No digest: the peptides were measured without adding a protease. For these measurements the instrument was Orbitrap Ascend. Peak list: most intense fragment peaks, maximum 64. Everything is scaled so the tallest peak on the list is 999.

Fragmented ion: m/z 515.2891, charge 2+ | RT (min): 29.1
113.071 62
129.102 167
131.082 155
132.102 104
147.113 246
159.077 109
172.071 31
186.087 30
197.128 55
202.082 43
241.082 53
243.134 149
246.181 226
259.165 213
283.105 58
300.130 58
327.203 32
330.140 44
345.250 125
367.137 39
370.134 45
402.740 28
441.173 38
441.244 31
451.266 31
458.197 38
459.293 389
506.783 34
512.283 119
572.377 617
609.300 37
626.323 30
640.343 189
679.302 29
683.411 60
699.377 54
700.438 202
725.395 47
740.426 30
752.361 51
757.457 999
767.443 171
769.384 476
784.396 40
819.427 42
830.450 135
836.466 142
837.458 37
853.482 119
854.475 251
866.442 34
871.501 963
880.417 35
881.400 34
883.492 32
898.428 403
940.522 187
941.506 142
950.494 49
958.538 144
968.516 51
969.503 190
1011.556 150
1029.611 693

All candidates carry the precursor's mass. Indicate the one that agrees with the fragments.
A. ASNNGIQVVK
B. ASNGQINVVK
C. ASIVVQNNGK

Answer: B
Ion matches (b and y): 8 for A, 13 for B and 4 for C.

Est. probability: 99%
Fragment assignments: 129.102 y1-H2O, 131.082 a2, 147.113 y1, 159.077 b2, 172.071 int(NG), 186.087 int(GQ), 202.082 int(SN), 246.181 y2, 300.130 int(NGQ), 327.203 int(INV), 330.140 b4, 345.250 y3, 441.173 b5-NH3, 458.197 b5, 459.293 y4, 572.377 y5, 683.411 y6-NH3, 700.438 y6, 740.426 y7-NH3, 757.457 y7, 784.396 b8, 854.475 y8-NH3, 866.442 b9-NH3, 871.501 y8, 940.522 y9-H2O, 941.506 y9-NH3, 958.538 y9
Another precursor seems to contribute: KPNATQEEL [z=2] - 132.102 y1, 512.283 b5, 640.343 b6, 769.384 b7, 898.428 b8